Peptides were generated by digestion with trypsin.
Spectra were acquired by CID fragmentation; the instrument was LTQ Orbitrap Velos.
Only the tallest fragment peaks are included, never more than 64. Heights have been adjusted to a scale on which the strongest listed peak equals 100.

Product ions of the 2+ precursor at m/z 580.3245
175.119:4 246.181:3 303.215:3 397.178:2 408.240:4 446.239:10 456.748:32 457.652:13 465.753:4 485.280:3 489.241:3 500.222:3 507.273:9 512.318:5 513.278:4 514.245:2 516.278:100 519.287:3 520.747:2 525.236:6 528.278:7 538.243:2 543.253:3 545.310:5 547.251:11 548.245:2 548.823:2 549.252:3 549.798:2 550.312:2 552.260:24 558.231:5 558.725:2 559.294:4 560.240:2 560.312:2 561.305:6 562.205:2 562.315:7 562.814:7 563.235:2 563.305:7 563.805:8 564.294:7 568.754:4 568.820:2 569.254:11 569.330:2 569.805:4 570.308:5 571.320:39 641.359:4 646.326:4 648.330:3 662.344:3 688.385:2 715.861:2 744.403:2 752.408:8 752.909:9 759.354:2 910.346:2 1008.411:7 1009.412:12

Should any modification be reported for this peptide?
Yes, as follows: deamidation on Q4.

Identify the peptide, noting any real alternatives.
#1 ILRQ[+0.9840]ERDTK (confidence 95%)

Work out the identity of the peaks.
b(7)^2 456.748 | b(8)^2 507.273 | b(4) 512.318 | y(4) 519.287 | int. LRQ[+0.9840]E 528.278 | prec-18^2 571.320 | b(5) 641.359 | y(5) 648.330 | y(6)-18 759.354

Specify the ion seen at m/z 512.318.
The signal at m/z 512.318 is annotated b(4): the first 4 residues (ILRQ), charge 1+.

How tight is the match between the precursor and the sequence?
The mass error is -1.1 ppm, as the calculated m/z is 580.3251.

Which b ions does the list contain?
b4, b5, b7 and b8.

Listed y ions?
y4 and y5.